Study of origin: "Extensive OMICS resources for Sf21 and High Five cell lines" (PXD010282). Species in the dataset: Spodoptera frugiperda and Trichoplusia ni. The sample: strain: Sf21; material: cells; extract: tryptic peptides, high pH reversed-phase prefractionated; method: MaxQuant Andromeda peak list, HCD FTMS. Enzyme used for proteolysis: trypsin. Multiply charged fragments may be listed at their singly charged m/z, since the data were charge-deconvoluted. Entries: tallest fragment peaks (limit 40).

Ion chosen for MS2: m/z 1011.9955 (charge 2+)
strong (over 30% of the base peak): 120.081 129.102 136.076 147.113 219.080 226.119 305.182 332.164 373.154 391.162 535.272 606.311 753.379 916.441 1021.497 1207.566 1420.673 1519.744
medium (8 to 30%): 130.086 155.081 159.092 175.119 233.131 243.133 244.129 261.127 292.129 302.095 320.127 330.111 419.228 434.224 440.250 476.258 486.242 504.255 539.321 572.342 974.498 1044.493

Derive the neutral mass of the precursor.
Taking the proton mass 1.00728 off the m/z and then multiplying by 2 gives 2021.976 Da.

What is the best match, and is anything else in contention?
ATAM[+15.9949]LVNVYQYFATEGTK [confident]

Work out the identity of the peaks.
  120.081 imm. F
  129.102 y1-18
  130.086 y1-17
  136.076 imm. Y
  147.113 y1
  155.081 b2-18
  219.080 internal AM[+15.9949]
  226.119 b3-18
  233.131 internal M[+15.9949]L-28
  244.129 b3
  261.127 internal M[+15.9949]L
  292.129 internal YQ
  305.182 y3
  320.127 internal TAM[+15.9949]
  332.164 internal AM[+15.9949]L
  373.154 b4-18
  391.162 b4
  434.224 y4
  440.250 b5-64
  486.242 b5-18
  535.272 y5
  539.321 b6-64
  606.311 y6
  753.379 y7
  916.441 y8
  1044.493 y9
  1207.566 y10
  1420.673 y12
  1519.744 y13

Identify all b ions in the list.
b3 and b4.

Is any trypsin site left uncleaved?
No site was missed.

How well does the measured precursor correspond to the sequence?
The calculated m/z is 1011.9957, so the error is -0.2 ppm.